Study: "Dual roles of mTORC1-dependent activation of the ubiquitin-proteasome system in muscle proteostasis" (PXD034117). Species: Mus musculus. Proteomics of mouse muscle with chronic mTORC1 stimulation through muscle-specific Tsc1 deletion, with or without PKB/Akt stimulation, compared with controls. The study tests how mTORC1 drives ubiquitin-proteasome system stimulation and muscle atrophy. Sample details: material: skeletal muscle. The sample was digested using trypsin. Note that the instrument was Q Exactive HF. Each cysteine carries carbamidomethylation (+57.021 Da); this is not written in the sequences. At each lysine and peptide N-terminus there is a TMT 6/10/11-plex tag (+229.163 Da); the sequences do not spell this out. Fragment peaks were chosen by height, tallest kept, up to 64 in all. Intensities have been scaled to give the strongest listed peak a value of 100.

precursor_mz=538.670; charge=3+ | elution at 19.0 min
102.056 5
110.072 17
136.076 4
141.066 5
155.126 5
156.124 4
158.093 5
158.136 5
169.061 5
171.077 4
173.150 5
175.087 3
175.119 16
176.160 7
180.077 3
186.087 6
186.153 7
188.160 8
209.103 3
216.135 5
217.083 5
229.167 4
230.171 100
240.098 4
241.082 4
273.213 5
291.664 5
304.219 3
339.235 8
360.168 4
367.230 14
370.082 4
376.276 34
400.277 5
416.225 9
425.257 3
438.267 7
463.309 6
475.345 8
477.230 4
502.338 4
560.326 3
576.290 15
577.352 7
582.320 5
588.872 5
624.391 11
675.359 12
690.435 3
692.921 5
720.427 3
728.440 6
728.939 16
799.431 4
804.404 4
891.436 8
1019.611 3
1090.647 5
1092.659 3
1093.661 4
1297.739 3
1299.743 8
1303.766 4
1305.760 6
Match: HATENKVK (99%)
Backbone bonds with an ion: 4 of 7
Precursor neutral mass: 1612.988 Da
Annotation:
102.06  imm. E
110.07  imm. H
230.17  whole tag
339.24  a1
367.23  b1
376.28  y1
438.27  b2
475.35  y2
588.87  y6++
624.39  y7++